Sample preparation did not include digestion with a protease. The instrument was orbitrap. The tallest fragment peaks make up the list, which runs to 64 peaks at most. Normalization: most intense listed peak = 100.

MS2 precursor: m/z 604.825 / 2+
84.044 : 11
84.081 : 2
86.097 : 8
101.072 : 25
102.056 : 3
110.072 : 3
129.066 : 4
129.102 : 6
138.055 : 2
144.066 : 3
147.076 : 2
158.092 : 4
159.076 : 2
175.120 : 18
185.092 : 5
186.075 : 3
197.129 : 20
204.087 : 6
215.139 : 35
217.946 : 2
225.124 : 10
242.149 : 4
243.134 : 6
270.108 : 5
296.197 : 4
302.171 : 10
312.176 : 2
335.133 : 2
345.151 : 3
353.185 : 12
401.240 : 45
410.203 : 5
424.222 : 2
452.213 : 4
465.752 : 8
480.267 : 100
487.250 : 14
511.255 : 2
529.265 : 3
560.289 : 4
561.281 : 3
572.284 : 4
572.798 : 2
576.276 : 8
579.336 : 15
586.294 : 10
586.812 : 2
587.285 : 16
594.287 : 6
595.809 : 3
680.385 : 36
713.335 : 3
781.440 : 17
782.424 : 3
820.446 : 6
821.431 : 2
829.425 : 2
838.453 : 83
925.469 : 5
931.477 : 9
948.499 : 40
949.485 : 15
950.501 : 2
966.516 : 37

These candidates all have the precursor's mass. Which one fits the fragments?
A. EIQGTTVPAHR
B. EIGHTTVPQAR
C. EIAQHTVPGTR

A - EIQGTTVPAHR. b and y ions matched: 10 for A, 3 for B and 3 for C.

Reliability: firm, 99%
Assignments: 84.044 = immonium E-18, 86.097 = immonium L/I, 101.072 = immonium Q, 102.056 = a1, 110.072 = immonium H, 158.092 = y1-17, 159.076 = int(GT), 175.120 = y1, 197.129 = int(VP), 215.139 = a2, 225.124 = b2-18, 242.149 = int(IQ), 243.134 = b2, 302.171 = int(TTV), 312.176 = y2, 353.185 = b3-18, 410.203 = b4-18, 480.267 = y4, 511.255 = b5-18, 529.265 = b5, 579.336 = y5, 595.809 = precursor-18(2+), 680.385 = y6, 781.440 = y7, 820.446 = y8-18, 821.431 = y8-17, 838.453 = y8, 948.499 = y9-18, 949.485 = y9-17, 966.516 = y9